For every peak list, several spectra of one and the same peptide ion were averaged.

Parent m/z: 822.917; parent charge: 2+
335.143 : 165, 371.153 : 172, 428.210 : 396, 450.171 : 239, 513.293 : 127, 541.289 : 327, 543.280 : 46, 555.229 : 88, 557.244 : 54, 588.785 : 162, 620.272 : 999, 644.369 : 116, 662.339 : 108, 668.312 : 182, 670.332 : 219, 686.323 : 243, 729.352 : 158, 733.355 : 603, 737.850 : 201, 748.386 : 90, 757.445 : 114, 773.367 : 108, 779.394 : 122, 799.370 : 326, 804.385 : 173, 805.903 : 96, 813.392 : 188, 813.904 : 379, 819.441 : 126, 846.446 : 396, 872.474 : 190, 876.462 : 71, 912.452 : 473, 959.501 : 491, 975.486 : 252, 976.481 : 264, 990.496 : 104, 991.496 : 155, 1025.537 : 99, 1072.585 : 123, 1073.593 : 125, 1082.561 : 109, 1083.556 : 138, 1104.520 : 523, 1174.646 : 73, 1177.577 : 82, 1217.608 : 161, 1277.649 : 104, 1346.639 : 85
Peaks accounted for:
335.14: y2
450.17: y3
620.27: y5
733.36: y6
846.45: y7
975.49: y8
1104.52: y9
1217.61: y10
1346.64: y11
737.85: y12²⁺
773.37: y13²⁺
428.21: b4
541.29: b5
670.33: b6
799.37: b7
912.45: b8
1025.54: b9
1082.56: b10
729.35: y12-NH3²⁺
513.29: a5
813.90: p-H2O²⁺
976.48: y8 13C
1083.56: b10 13C
Leading candidate: VAQEIEEIIGLDC(cam)R
Assignment confidence: confident
Chemical formula: C69H117N19O25S
Calculated mass: 1643.8189 Da
Intensity explained: 65%

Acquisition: The sample under study is from Zea mays. These are CID spectra.